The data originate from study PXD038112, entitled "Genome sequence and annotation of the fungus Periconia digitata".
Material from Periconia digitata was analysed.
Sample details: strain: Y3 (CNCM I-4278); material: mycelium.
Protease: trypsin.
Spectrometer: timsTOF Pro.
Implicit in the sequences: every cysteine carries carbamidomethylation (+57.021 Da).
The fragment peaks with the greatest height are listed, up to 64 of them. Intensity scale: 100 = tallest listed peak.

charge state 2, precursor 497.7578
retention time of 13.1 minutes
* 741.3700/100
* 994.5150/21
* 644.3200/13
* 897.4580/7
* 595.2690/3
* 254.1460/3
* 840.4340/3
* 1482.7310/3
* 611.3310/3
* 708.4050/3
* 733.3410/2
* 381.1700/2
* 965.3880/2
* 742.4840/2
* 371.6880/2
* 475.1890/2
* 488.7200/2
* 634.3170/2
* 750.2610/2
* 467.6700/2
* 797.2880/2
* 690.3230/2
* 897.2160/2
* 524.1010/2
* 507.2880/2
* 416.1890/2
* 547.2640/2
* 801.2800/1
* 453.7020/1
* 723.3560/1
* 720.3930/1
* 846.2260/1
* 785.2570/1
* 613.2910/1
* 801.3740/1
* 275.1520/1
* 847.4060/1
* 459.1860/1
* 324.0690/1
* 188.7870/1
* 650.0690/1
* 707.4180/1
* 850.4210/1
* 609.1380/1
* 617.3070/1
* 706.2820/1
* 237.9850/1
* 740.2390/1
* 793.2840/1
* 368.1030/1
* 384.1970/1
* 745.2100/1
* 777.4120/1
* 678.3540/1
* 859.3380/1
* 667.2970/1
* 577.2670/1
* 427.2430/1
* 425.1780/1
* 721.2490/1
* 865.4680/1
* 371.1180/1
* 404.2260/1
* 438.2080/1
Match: PGVPPDAVDK
ID confidence: very strong, 99%
Mass error: -12.1 ppm | Backbone bonds with an ion: 6 of 9 | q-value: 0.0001 | Protein: Uncharacterized protein (PDIGIT_LOCUS5496, A0A9W4UCM8) | Residues: 2-11 | Residues the ladder does not order: D6-A7, V8-K10
Assigned peaks:
547.26 → y5
644.32 → y6
741.37 → y7
840.43 → y8
897.46 → y9
254.15 → b3
634.32 → b7
723.36 → y7-H2O
994.52 → parent
381.17 → internal PPDA
595.27 → internal PPDAVD